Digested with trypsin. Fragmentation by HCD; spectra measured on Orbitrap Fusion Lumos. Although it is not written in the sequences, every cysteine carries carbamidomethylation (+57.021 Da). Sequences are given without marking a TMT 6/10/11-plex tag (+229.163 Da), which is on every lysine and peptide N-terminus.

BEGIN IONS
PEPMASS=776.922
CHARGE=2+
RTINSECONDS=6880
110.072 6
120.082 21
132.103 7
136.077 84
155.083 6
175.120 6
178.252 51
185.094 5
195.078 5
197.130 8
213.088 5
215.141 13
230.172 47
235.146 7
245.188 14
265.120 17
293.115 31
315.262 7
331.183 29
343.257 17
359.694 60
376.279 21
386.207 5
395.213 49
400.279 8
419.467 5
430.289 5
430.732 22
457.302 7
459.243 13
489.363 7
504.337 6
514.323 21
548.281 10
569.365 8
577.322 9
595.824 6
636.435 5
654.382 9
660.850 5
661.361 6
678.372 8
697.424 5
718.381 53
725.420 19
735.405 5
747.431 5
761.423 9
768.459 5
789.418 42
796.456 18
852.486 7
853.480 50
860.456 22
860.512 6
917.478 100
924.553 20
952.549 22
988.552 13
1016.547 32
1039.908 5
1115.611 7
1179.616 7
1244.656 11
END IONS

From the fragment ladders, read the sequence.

The precursor at m/z 776.922 with charge 2+ has a neutral mass of 1551.829 Da.

Stepping through the b ions from the N-terminus, beginning from a proton (1.007):
b1 343.257: +342.250 = L/I with the terminal +229.16
b2 400.279: +57.022 = G
b3 457.302: +57.023 = G
b4 514.323: +57.021 = G
b5 661.361: +147.038 = M(+15.99)
b6 718.381: +57.020 = G
b7 789.418: +71.037 = A
b8 860.456: +71.038 = A
b9 917.478: +57.022 = G
b10 1016.547: +99.069 = V
b11 1179.616: +163.069 = Y
Final b -> MH+ less water: 355.21 = a stretch of undetermined residues

What the steps support is LGGGM[+15.9949]GAAGVY<gap 355.21>; they leave the rest open. Leu and Ile weigh the same, so both are written L.

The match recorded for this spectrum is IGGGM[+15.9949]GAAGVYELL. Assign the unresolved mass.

The gap of 355.21 is ELL, calculated 355.211.
Peptide mass: 1551.817 Da (calculated).

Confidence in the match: near certain
Fragment annotation: y1 at 132.103, imm. Y at 136.077, intact tag at 230.172, y2 at 245.188, a1 at 315.262, b1 at 343.257, b2 at 400.279, b3 at 457.302, b4 at 514.323, b6-CH4SO at 654.382, b5 at 661.361, b6 at 718.381, b7-CH4SO at 725.420, a7 at 761.423, b7 at 789.418, b8-CH4SO at 796.456, b9-CH4SO at 853.480, b8 at 860.456, b9 at 917.478, b10-CH4SO at 952.549, a10 at 988.552, b10 at 1016.547, b11-CH4SO at 1115.611, b11 at 1179.616, b12-CH4SO at 1244.656